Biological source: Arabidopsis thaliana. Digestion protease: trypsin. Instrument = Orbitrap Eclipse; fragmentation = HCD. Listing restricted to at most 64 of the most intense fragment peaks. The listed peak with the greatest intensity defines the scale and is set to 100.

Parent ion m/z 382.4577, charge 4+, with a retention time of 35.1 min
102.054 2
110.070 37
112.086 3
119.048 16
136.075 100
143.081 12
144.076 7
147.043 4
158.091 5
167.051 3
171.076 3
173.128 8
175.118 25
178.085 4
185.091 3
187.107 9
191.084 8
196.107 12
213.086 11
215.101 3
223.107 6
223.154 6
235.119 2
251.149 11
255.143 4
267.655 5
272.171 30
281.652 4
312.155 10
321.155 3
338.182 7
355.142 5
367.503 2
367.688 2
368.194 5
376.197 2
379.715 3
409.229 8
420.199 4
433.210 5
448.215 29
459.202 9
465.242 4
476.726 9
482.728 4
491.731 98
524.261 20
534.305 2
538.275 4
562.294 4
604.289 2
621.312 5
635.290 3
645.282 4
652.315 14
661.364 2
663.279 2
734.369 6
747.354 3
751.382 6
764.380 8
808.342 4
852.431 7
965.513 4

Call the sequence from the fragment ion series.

Taking the precursor at m/z 382.4577 with its charge of 4+, we get a neutral mass of 1525.802 Da.

Starting from water plus a proton (19.018), the y series reads from the C-terminus:
y1 175.118: +156.100 = R
y2 272.171: +97.053 = P
y3 409.229: +137.058 = H
y4 538.275: +129.046 = E
y5 652.315: +114.040 = N
y6 751.382: +99.067 = V
y7 852.431: +101.049 = T
y8 965.513: +113.082 = L/I
Subtracting the last y ion from MH+: 561.30 = a gap that this step does not resolve

b series, N-terminal end first, starting from the mass of a proton (1.007):
b2 213.086: +212.079 = perhaps D + P (order unknown)
b3 312.155: +99.069 = V
b5 562.294: +250.139 = perhaps H + L/I (order unknown)

Combined: {212.079}V{250.139}LTVNEHPR. These steps give only the mass of each gap. Mass does not tell L from I, so L stands for either.

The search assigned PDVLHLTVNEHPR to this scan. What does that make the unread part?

PD weighs 212.080, for the gap of 212.079.
LH weighs 250.143, for the gap of 250.139.
Its calculated mass is 1525.800 Da, and the precursor gives 1525.802.

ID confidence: 99%
Fragment annotation: imm E = 102.054; imm H = 110.070; imm R-NH3 = 112.086; y1-NH3 = 158.091; y1 = 175.118; a2 = 185.091; b2 = 213.086; y2-NH3 = 255.143; y2 = 272.171; b5^2 = 281.652; b3 = 312.155; y9^3 = 368.194; y6^2 = 376.197; b7-H2O^2 = 379.715; y3 = 409.229; DVLH internal = 465.242; a5 = 534.305; y4 = 538.275; b5 = 562.294; y5-NH3 = 635.290; y5 = 652.315; y6 = 751.382; y7 = 852.431; y8 = 965.513